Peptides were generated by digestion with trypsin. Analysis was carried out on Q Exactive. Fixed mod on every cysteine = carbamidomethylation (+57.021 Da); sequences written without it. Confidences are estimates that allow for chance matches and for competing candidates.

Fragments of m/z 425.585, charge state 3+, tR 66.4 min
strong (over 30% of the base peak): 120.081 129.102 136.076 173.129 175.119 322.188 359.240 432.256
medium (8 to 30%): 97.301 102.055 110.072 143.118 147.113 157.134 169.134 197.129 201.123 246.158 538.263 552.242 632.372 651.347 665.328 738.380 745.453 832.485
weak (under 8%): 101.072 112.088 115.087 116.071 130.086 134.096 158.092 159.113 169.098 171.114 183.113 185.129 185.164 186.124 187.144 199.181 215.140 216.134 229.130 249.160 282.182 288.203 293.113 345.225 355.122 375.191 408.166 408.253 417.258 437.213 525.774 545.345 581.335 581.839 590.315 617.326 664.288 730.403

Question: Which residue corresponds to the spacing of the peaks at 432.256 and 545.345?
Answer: The two peaks differ by 113.089; this matches leucine or isoleucine (L/I), residue mass 113.084.

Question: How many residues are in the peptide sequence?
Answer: Number of residues: 13.

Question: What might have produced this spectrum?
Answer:
1. LGGSKSISISVAR 99%

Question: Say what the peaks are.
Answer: 175.119 (y1), 432.256 (y4), 322.188 (b7++), 832.485 (y8), 246.158 (y2), 745.453 (y7), 143.118 (a2), 632.372 (y6), 171.114 (b2), 581.839 (y12++ isotope), 581.335 (y12++), 345.225 (y3), 545.345 (y5), 229.130 (y2-NH3), 158.092 (y1-NH3), 730.403 (b8), 112.088 (imm. R-NH3)

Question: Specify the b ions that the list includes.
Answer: b2, b7 and b8.

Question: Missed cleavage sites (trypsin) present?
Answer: Uncut after K5; total 1.

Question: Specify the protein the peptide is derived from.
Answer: Keratin, type II cytoskeletal 1 (KRT1, P04264, Homo sapiens), residues 70 to 82.

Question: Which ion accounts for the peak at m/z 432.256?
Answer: The peak at m/z 432.256 is assigned to y4, which represents the last 4 residues (SVAR), charge 1+.